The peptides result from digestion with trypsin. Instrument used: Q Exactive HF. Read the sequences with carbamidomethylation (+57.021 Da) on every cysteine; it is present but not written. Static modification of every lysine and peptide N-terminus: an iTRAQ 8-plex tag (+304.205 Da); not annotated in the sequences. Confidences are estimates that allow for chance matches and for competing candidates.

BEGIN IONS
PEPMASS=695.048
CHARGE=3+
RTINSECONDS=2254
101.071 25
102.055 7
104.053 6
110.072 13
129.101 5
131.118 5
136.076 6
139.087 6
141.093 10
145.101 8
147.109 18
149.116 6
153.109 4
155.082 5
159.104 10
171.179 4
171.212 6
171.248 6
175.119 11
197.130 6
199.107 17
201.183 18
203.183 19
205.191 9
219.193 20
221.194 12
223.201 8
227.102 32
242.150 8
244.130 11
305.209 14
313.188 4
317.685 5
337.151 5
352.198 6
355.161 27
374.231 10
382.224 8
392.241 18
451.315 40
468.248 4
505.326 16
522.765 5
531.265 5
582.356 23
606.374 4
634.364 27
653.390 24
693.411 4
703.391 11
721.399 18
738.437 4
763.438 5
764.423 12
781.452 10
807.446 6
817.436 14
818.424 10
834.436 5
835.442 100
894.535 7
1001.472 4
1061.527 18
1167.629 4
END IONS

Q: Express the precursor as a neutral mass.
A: 2082.122 Da [(m/z − 1.00728) × 3].

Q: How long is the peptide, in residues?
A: The peptide is 13 residues long.

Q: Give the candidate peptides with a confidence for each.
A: SLESNPEQLQAMK
Probability correct: 0.99

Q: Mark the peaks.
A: 835.442 b5, 451.315 y1, 227.102 PE internal, 355.161 PEQ internal, 634.364 b3, 101.071 immonium Q, 653.390 y3, 582.356 y2, 721.399 b4, 1061.527 b7, 392.241 b1, 199.107 PE-CO internal, 505.326 b2, 305.209 whole tag, 817.436 b5-H2O, 764.423 y4-NH3, 703.391 b4-H2O, 781.452 y4, 818.424 b5-NH3, 242.150 QL internal, 894.535 y5, 102.055 immonium E, 807.446 a5, 104.053 immonium M, 763.438 y4-H2O, 337.151 PEQ-H2O internal, 606.374 a3

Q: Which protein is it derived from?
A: RNA helicase (A0A8C2R5X3), residues 594 to 606; it is shared, with other genes numbering 5.

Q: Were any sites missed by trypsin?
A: Zero.